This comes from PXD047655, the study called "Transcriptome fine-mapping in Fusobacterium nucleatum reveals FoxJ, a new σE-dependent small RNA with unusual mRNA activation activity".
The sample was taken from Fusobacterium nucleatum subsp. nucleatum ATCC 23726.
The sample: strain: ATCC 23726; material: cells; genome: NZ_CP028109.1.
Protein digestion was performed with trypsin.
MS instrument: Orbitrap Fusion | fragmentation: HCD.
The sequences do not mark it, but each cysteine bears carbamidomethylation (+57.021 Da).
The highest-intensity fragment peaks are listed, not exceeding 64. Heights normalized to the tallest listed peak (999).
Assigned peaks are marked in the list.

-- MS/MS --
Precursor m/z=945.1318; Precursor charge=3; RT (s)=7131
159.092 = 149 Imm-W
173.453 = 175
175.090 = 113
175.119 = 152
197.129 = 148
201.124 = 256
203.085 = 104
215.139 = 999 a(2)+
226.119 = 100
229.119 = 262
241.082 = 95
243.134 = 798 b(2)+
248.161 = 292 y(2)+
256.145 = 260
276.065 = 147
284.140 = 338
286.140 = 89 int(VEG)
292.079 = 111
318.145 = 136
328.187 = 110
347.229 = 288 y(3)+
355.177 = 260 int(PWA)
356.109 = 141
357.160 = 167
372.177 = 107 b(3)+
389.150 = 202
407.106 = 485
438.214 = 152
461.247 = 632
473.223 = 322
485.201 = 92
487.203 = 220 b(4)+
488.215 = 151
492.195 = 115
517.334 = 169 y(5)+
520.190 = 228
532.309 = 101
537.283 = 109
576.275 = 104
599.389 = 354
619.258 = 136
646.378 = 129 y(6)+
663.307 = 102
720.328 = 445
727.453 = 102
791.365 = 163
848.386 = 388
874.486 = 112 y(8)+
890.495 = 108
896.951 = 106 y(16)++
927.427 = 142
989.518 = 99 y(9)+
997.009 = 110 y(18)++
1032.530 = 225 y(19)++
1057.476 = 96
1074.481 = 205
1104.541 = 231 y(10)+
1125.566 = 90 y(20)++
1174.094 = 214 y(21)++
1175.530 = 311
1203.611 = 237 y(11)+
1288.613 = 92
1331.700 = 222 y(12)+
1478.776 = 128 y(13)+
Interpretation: LEEDPWATVANEFKVDDEVEGIVTK [very high, 99%]
Modifications: none
Molecular formula: C126H193N29O45
Mass error: +1.1 ppm
Cleavages seen: 17 of 24
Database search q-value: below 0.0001
Taxon: Fusobacterium nucleatum
Observed mass: 2832.374 Da
Order taken from the database: L1-E2, T8-V9, A10-E12, E18-V19, G21-I22, T24-K25